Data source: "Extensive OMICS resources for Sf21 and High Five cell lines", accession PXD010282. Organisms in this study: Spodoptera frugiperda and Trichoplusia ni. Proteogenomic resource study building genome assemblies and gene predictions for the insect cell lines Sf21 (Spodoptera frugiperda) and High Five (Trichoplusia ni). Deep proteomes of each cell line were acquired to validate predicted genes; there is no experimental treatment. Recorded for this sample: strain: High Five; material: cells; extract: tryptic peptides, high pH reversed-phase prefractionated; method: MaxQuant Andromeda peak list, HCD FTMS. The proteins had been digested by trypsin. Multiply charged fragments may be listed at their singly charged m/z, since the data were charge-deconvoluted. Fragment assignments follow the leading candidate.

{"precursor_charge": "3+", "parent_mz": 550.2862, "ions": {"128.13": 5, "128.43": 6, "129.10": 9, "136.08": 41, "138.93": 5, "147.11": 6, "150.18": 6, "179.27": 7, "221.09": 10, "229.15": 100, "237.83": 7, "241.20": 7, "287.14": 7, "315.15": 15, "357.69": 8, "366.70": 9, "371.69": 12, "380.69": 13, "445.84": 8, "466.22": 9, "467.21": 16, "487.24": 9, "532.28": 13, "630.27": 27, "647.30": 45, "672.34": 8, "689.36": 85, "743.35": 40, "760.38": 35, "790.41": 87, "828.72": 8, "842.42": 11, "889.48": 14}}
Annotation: y1 +K 147.11; y7 689.36; y8 +T 790.41; y9 +V 889.48; b5 647.30; b6 +L 760.38; b6 2+ 380.69; y1-H2O 129.10; y5-NH3 487.24; b4-H2O 466.22; b4-NH3 467.21; b5-NH3 630.27; b5-H2O 2+ 315.15; b6-NH3 743.35; b6-H2O 2+ 371.69; b7-NH3 842.42; int. TGQ 287.14; imm Y 136.08
Candidate sequences:
1. QFAHYLVTGQQSAAK - probable, 90%
Modifications: none | Chemical formula: C74H113N21O22 | Calculated mass: 1647.8369 Da | Precursor error: -0.1 ppm | Backbone bonds with an ion: 5 of 14 | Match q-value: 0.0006 | Source protein: GPI ethanolamine phosphate transferase 2 isoform X1 (LOC113494691, A0A7E5VKR7) | Protein positions: 396-410 | Taxon: Trichoplusia ni | Measured neutral mass: 1647.837 Da